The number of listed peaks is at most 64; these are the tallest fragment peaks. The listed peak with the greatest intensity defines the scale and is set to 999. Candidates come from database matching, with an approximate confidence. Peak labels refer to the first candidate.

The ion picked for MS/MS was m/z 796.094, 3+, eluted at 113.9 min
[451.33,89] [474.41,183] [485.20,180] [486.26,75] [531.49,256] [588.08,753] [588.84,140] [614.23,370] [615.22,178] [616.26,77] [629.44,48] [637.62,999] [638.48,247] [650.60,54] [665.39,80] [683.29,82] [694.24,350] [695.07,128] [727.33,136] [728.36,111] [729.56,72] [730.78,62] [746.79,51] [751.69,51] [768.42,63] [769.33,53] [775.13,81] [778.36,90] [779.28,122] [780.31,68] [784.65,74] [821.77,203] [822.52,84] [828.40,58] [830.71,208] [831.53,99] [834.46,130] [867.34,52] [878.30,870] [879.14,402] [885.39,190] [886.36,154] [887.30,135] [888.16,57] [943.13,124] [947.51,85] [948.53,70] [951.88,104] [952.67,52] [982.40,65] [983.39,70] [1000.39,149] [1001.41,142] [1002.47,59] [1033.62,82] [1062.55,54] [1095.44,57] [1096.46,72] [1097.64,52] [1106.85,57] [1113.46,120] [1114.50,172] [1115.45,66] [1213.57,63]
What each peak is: 474.41 (b6^2); 485.20 (y3); 486.26 (y3 iso1); 588.08 (b8^2); 614.23 (y4); 615.22 (y4 iso1); 637.62 (b9^2); 694.24 (b10^2); 727.33 (y5); 828.40 (y6); 830.71 (b13^2); 834.46 (b5); 867.34 (y7-18); 878.30 (b14-18^2); 885.39 (y7); 947.51 (b6); 982.40 (y8-18); 983.39 (y8-17); 1000.39 (y8); 1096.46 (y9-17); 1113.46 (y9)
Putative peptide: [TMTpro]-GFDPLLNLVLDGTIEYM[Oxidation]R
Confidence in the match: 90%
PTMs: a TMTpro tag on the N-terminus and oxidation on M17; Monoisotopic mass: 2385.2575 Da; Share of listed intensity explained: 55%; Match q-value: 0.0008; Observed mass: 2385.260 Da; Residues the ladder does not order: G1-L5, N7-L8, Y16-R18

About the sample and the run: The analysed material came from Homo sapiens. The study tested whether extending the post-mortem interval from 12 to 18 hours changes transcript and protein abundance in human donor retinas. Paired eyes from 7 donors were used: the right eye retina was preserved at 12 hours and the left eye at 18 hours. Proteins were measured by TMTpro 16-plex quantitative proteomics, with all samples in one multiplex split into high-pH fractions. The sample: material: retina (macular punch inferior to fovea); mixed in multiplex: post-mortem interval 12 h and 18 h, 7 donors; fraction: high pH fraction 30% acetonitrile. Digestion enzyme: trypsin. The instrument in this experiment was Orbitrap Eclipse; ions were fragmented by CID. MS2 resolution: low (0.5 m/z tolerance).